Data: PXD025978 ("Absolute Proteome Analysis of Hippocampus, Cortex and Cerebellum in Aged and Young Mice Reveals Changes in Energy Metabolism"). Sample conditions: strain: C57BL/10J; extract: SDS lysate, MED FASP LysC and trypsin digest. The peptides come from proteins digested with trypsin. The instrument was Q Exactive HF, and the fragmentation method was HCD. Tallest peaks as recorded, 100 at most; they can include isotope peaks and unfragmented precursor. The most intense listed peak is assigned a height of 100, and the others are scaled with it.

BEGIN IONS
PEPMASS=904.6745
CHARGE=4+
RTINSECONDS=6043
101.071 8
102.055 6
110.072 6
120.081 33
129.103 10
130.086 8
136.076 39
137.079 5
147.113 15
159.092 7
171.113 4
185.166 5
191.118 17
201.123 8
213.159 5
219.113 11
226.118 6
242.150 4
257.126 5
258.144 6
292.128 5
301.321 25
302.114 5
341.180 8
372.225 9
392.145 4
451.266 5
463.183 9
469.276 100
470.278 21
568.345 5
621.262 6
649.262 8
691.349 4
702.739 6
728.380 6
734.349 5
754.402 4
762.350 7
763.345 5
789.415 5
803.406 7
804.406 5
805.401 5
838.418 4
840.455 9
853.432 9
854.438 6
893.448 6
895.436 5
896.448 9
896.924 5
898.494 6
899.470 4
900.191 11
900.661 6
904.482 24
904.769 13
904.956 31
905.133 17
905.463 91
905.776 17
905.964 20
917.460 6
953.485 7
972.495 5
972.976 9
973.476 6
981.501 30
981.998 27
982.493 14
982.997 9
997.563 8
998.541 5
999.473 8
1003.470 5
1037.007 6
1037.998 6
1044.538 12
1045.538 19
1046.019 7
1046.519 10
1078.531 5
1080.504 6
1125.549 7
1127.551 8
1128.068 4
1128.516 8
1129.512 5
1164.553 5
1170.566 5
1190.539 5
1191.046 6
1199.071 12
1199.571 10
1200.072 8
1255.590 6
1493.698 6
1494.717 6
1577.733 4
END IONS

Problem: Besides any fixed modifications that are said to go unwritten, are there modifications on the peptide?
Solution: Negative.

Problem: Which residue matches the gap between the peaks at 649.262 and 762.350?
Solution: The spacing comes out at 113.088. That corresponds to leucine or isoleucine (L/I), residue mass 113.084.

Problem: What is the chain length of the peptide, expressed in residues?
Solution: 32 residues in total.

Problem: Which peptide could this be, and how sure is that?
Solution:
1. AFEDWLNDDLGSYQGAQENRYVGFGNTVPPQK	99%

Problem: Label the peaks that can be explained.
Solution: 147.113 y1 +K | 372.225 y3 +PQ | 469.276 y4 +P | 568.345 y5 +V | 840.455 y8 +GNT | 1044.538 y10 +GF | 853.432 y15^2 | 917.460 y16^2 +Q | 981.501 y18^2 +GA | 1045.538 y19^2 +Q | 1170.566 y21^2 +SY | 1199.071 y22^2 +G | 219.113 b2 +AF | 463.183 b4 +ED | 649.262 b5 +W | 762.350 b6 +L | 129.103 y1-H2O | 130.086 y1-NH3 | 258.144 y2-NH3 | 451.266 y4-H2O | 972.495 y18-H2O^2 | 972.976 y18-NH3^2 | 1037.007 y19-NH3^2 | 191.118 a2 | 621.262 a5 | 734.349 a6 | 171.113 internal LG | 201.123 internal TV | 226.118 internal PQ | 257.126 internal QGA | 292.128 internal YQ | 302.114 internal DW | 392.145 internal FED | 101.071 immonium Q | 102.055 immonium E | 120.081 immonium F | 136.076 immonium Y | 159.092 immonium W | 137.079 immonium Y isotope | 470.278 y4 isotope | 973.476 y18-NH3^2 isotope | 981.998 y18^2 isotope | 982.493 y18^2 2nd isotope | 982.997 y18^2 3rd isotope | 1199.571 y22^2 isotope | 1200.072 y22^2 2nd isotope

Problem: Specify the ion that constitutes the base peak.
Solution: You are looking at y4 at m/z 469.276, which corresponds to the last 4 residues (PPQK), charge 1+.

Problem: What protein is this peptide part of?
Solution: ADP-ribosylation factor GTPase-activating protein 1 (Arfgap1, Q9EPJ9), residues 163 to 194.